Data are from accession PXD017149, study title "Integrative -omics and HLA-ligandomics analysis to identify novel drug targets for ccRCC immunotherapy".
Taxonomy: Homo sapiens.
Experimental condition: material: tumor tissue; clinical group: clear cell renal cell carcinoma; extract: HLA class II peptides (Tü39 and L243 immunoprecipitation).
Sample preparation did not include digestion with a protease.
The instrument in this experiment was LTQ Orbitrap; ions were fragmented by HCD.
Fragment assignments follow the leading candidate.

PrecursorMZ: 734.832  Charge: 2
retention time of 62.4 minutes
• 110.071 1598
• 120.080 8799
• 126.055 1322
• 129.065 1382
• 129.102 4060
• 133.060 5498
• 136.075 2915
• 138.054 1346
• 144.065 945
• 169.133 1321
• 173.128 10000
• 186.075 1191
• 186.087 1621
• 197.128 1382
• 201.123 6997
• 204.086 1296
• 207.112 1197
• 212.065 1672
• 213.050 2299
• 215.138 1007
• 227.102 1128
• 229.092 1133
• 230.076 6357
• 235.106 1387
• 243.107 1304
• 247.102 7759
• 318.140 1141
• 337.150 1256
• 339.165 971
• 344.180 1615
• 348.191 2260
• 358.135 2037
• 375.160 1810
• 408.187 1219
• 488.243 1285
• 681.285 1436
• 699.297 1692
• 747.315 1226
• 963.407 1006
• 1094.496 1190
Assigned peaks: 133.06: y1, 247.10: y2, 318.14: y3, 375.16: y4, 488.24: y5, 201.12: b2, 348.19: b3, 1094.50: b10, 229.09: y2-H2O, 230.08: y2-NH3, 358.14: y4-NH3, 963.41: b9-H2O, 173.13: a2, 129.07: GA internal, 186.09: AN internal, 207.11: FS-CO internal, 235.11: FS internal, 243.11: GAN internal, 120.08: immonium F
Putative peptide: SLFSSEESNLGANN [0.99]
Calculated monoisotopic mass: 1467.6478 Da
Bonds covered: 7 of 13
Protein match: Vitronectin (VTN, P04004)
Organism: Homo sapiens
Neutral mass: 1467.649 Da